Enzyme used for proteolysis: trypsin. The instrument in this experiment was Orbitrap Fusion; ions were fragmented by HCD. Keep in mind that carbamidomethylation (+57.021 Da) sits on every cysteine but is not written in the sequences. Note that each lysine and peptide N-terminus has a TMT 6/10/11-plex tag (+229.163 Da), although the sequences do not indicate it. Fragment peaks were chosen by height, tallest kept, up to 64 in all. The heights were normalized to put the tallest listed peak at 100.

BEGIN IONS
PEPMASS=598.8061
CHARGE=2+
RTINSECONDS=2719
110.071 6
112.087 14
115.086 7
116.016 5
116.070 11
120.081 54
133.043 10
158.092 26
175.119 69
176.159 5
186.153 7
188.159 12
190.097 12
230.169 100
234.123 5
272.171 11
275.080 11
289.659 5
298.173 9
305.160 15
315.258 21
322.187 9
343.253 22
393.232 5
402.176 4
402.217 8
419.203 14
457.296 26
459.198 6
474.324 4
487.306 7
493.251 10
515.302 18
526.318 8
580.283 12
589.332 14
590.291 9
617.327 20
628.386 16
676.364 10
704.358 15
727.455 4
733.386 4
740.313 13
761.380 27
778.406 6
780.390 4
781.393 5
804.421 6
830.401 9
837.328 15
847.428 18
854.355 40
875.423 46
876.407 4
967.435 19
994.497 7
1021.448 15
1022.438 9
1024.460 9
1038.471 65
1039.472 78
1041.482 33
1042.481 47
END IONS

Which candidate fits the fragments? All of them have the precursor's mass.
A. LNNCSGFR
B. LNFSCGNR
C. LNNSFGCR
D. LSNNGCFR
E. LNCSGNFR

E, LNCSGNFR.

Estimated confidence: very strong, 99%
Ion assignments: imm. R-NH3 112.087, imm. F 120.081, imm. C(cam) 133.043, y1-NH3 158.092, y1 175.119, tag ion 230.169, int NC 275.080, y2-NH3 305.160, a1 315.258, y2 322.187, b1 343.253, y3-NH3 419.203, b2 457.296, y4 493.251, y5 580.283, a3 589.332, precursor-NH3^2 590.291, b3 617.327, a4 676.364, b4 704.358, a5 733.386, y6 740.313, b5 761.380, y7-NH3 837.328, a6 847.428, y7 854.355, b6 875.423